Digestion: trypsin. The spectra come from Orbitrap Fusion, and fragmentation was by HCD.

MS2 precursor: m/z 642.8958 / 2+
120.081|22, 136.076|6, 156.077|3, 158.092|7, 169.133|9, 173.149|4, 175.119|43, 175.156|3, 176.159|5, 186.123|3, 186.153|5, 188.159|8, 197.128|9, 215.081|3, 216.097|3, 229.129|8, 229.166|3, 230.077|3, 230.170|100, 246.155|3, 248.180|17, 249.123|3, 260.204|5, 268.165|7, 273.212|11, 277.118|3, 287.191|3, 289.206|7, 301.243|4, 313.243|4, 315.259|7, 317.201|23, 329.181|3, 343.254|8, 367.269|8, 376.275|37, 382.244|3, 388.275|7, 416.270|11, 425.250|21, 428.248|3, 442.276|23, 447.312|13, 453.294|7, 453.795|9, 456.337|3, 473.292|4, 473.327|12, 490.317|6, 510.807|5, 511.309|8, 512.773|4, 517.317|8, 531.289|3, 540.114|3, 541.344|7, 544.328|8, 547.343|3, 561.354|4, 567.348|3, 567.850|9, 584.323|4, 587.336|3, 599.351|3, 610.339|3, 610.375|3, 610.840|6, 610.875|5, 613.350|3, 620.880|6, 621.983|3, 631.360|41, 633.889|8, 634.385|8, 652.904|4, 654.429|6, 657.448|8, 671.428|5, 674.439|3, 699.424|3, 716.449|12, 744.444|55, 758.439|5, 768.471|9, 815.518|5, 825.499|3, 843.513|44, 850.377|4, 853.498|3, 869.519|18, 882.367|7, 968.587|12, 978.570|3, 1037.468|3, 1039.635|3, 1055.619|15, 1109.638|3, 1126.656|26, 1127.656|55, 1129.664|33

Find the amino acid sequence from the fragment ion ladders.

The neutral mass of the precursor (m/z 642.8958, 2+) is 1283.777 Da.

From the C-terminus, the y series, with water plus one proton (19.018) as its origin:
y1 175.119: +156.101 = R
y2 246.155: +71.036 = A
y4 442.276: +196.121 = possibly P + V
y5 541.344: +99.068 = V
y6 654.429: +113.085 = L/I
y7 768.471: +114.042 = N
y8 869.519: +101.048 = T
y9 968.587: +99.068 = V
Mass difference, last y ion to MH+: 316.20 = S with the terminal +229.16

b series, read from the N-terminus, starting from a proton (1.007):
b1 317.201: +316.194 = S with the terminal +229.16
b2 416.270: +99.069 = V
b3 517.317: +101.047 = T
b4 631.360: +114.043 = N
b5 744.444: +113.084 = L/I
b6 843.513: +99.069 = V
b8 1039.635: +196.122 = possibly P + V
Remainder from the last b ion to MH+ minus water: 227.14 = possibly A + R, or L/I + N, or Q + V

Putting the steps together: [+229.1629]-SVTNLV(196.122 Da)AR. This is not a full sequence. Each L may be isoleucine.

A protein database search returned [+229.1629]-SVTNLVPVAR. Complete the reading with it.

PV accounts for the 196.122 gap (calc. 196.121).
Calculated mass 1283.776 Da; observed 1283.777 Da.

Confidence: 99%
Fragment annotation: 158.092 [y1-NH3], 175.119 [y1], 229.129 [y2-NH3], 230.170 [cleaved tag], 246.155 [y2], 268.165 [int(PVA)], 289.206 [a1], 317.201 [b1], 329.181 [int(TNL)], 388.275 [a2], 416.270 [b2], 425.250 [y4-NH3], 428.248 [int(VTNL)], 442.276 [y4], 517.317 [b3], 541.344 [y5], 613.350 [b4-H2O], 631.360 [b4], 633.889 [precursor-H2O 2+], 634.385 [precursor-NH3 2+], 654.429 [y6], 716.449 [a5], 744.444 [b5], 768.471 [y7], 815.518 [a6], 825.499 [b6-H2O], 843.513 [b6], 869.519 [y8], 968.587 [y9], 1039.635 [b8]